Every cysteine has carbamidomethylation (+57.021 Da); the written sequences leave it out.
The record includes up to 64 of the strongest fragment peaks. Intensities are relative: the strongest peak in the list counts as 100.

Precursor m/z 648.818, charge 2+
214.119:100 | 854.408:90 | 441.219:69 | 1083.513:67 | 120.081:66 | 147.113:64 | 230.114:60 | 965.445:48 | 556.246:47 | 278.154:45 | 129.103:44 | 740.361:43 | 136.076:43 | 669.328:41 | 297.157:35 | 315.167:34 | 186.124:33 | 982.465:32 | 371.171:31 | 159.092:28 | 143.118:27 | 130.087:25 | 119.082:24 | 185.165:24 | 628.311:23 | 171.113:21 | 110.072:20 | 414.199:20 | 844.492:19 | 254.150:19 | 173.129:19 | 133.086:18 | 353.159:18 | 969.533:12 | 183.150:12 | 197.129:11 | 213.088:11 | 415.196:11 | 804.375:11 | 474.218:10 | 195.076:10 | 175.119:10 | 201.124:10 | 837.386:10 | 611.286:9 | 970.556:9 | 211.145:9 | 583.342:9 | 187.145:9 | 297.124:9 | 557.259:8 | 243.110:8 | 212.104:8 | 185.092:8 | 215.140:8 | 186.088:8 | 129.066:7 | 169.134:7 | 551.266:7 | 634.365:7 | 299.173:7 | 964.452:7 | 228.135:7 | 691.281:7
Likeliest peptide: [Carbamyl]-GITQNALDYMK
ID confidence: near certain
Modifications: carbamylation on the N-terminus
Elemental formula: C55H89N15O19S
Theoretical neutral mass: 1295.6180 Da
Share of listed intensity explained: 67%
Backbone bonds with an ion: 9 of 10
Protein: E3 ubiquitin-protein ligase UBR4 (UBR4, Q5T4S7)
Protein positions: 4686-4696
Precursor neutral mass: 1295.621 Da
Residues the ladder does not order: G1-I2
Interpreted peaks:
129.103 → y1-H2O
130.087 → y1-NH3
136.076 → imm. Y
147.113 → y1
186.088 → int. NA
186.124 → a2
187.145 → int. IT-CO
197.129 → int. IT-H2O
212.104 → int. TQ-H2O
214.119 → b2
215.140 → int. IT
230.114 → int. TQ
243.110 → int. QN
278.154 → y2
297.157 → b3-H2O
299.173 → int. NAL
315.167 → b3
414.199 → int. NALD
415.196 → int. TQNA
441.219 → y3
556.246 → y4
611.286 → b6-NH3
628.311 → b6
669.328 → y5
740.361 → y6
837.386 → y7-NH3
854.408 → y7
964.452 → y8-H2O
965.445 → y8-NH3
982.465 → y8
1083.513 → y9

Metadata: Source organism: Homo sapiens. Conditions of this sample: strain: HEK293T; material: cells; method: Q Exactive, data-dependent MS/MS. Proteolysis was carried out with trypsin. Method used for fragmentation: HCD.